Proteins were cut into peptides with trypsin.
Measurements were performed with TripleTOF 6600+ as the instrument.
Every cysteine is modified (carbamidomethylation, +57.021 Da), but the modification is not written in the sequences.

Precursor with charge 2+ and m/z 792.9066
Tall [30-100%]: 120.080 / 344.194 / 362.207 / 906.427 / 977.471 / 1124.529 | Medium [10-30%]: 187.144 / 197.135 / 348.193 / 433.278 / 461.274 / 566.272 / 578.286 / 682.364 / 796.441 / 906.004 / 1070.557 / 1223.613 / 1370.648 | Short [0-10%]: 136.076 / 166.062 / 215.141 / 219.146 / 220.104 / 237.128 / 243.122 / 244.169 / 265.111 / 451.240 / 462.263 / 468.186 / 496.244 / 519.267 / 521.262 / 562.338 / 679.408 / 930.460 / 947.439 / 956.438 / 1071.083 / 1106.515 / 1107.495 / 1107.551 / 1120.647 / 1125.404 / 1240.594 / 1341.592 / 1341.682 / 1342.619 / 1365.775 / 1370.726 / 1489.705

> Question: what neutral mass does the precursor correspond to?
Computed: 1583.799 Da. Method: (m/z − 1.00728) × 2.

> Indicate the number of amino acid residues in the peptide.
Length: 14 residues.

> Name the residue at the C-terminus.
Lysine (K)

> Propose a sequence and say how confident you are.
1. ITFVFANDVGNYPK | 0.99

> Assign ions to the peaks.
| m/z | ion |
|---|---|
| 244.169 | y(2) +PK |
| 521.262 | y(4) +NY |
| 578.286 | y(5) +G |
| 906.427 | y(8) +NDV |
| 977.471 | y(9) +A |
| 1124.529 | y(10) +F |
| 1223.613 | y(11) +V |
| 1370.648 | y(12) +F |
| 215.141 | b(2) +IT |
| 362.207 | b(3) +F |
| 461.274 | b(4) +V |
| 1106.515 | y(10)-H2O |
| 1107.495 | y(10)-NH3 |
| 344.194 | b(3)-H2O |
| 187.144 | a(2) |
| 433.278 | a(4) |
| 348.193 | internal-TFV |
| 120.080 | imm. F |
| 136.076 | imm. Y |

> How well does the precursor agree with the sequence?
Calc. m/z 792.9065, error +0.2 ppm.

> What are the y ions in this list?
y2, y4, y5, y8, y9, y10, y11 and y12.

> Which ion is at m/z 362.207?
You are looking at b(3) at m/z 362.207, which corresponds to the first 3 residues (ITF), charge 1+.